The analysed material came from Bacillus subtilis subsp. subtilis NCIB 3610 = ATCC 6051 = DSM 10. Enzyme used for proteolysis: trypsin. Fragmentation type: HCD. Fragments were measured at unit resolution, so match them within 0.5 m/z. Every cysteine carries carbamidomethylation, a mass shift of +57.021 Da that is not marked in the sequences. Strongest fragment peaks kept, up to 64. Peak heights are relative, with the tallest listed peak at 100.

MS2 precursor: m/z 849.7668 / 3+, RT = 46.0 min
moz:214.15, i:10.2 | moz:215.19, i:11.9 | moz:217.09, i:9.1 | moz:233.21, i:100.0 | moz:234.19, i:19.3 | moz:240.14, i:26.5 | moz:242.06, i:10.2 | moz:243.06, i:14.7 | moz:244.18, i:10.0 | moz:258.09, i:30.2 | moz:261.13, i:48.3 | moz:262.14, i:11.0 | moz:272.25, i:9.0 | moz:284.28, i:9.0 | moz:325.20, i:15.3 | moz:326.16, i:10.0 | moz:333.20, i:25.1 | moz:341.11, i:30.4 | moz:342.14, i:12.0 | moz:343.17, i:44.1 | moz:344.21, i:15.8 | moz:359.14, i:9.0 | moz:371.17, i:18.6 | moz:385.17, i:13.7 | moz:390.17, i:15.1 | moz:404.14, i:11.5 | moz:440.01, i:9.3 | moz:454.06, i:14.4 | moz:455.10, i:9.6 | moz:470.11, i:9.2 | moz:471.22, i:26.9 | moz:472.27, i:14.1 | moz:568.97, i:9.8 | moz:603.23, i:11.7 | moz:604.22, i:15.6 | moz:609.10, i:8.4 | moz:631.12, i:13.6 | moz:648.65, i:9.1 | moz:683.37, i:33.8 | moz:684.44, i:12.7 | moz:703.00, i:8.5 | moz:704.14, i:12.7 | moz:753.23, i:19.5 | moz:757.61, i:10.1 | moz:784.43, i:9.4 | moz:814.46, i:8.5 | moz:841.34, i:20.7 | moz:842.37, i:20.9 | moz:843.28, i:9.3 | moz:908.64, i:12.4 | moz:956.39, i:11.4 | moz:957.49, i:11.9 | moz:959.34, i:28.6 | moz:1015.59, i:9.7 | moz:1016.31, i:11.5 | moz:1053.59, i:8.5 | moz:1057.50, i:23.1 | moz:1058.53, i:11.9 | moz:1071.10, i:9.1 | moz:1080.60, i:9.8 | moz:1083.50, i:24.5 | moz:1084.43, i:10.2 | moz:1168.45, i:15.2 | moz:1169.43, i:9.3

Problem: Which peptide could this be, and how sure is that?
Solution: {"FLEQLTSTLEAEQTDGTPDKPVK": "99%"}

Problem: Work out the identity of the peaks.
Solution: 343.17 [y3]; 471.22 [y4]; 683.37 [y6]; 784.43 [y7]; 841.34 [y8]; 956.39 [y9]; 1057.50 [y10]; 814.46 [y15++]; 908.64 [y17++]; 261.13 [b2]; 390.17 [b3]; 325.20 [y3-H2O]; 243.06 [b2-H2O]; 233.21 [a2]; 1015.59 [y19++ or b9-H2O]; 684.44 [y6 M+1]; 1058.53 [y10 M+1]

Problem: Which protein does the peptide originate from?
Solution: HTH-type transcriptional regulator PchR (pchR, P40762), residues 147 to 169.

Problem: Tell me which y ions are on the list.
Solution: y3, y4, y6, y7, y8, y9, y10, y15 and y17.